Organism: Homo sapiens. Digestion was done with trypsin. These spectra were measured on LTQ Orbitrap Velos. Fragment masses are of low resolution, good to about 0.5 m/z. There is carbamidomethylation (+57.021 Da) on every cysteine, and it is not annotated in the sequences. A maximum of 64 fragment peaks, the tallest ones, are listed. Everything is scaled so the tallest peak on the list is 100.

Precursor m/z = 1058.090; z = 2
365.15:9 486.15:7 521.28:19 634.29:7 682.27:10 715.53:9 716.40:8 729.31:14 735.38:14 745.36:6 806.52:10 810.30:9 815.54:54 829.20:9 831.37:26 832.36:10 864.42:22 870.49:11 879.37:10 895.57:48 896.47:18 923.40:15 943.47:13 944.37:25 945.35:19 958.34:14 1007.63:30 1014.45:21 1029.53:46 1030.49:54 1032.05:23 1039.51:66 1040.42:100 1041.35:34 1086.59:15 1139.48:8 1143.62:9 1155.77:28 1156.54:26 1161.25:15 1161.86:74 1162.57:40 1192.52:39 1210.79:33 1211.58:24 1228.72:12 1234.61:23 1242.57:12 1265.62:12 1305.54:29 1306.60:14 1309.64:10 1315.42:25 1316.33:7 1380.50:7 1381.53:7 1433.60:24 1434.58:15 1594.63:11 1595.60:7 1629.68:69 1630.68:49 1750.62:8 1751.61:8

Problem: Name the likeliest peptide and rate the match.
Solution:
1) EDLQPVQIQSLETLGVLAR[+6.0201], 99%

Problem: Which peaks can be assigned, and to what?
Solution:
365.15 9 y3
486.15 7 b4
521.28 19 y5
634.29 7 y6
682.27 10 b6
715.53 9 unknown
716.40 8 unknown
729.31 14 unknown
735.38 14 y7
745.36 6 unknown
806.52 10 y15-18^2
810.30 9 b7
815.54 54 y15^2
829.20 9 unknown
831.37 26 unknown
832.36 10 unknown
864.42 22 y8
870.49 11 y16-18^2
879.37 10 y16^2
895.57 48 unknown
896.47 18 unknown
923.40 15 b8
943.47 13 unknown
944.37 25 unknown
945.35 19 unknown
958.34 14 unknown
1007.63 30 unknown
1014.45 21 unknown
1029.53 46 unknown
1030.49 54 unknown
1032.05 23 unknown
1039.51 66 unknown
1040.42 100 unknown
1041.35 34 unknown
1086.59 15 unknown
1139.48 8 unknown
1143.62 9 unknown
1155.77 28 unknown
1156.54 26 unknown
1161.25 15 unknown
1161.86 74 unknown
1162.57 40 unknown
1192.52 39 y11
1210.79 33 unknown
1211.58 24 unknown
1228.72 12 unknown
1234.61 23 unknown
1242.57 12 unknown
1265.62 12 unknown
1305.54 29 y12
1306.60 14 y12+i
1309.64 10 unknown
1315.42 25 unknown
1316.33 7 unknown
1380.50 7 b12
1381.53 7 b12+i
1433.60 24 y13
1434.58 15 y13+i
1594.63 11 b14
1595.60 7 b14+i
1629.68 69 y15
1630.68 49 y15+i
1750.62 8 b16
1751.61 8 b16+i

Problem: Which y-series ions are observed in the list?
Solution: y3, y5, y6, y7, y8, y11, y12, y13, y15 and y16.

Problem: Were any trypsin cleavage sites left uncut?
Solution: Count: 0.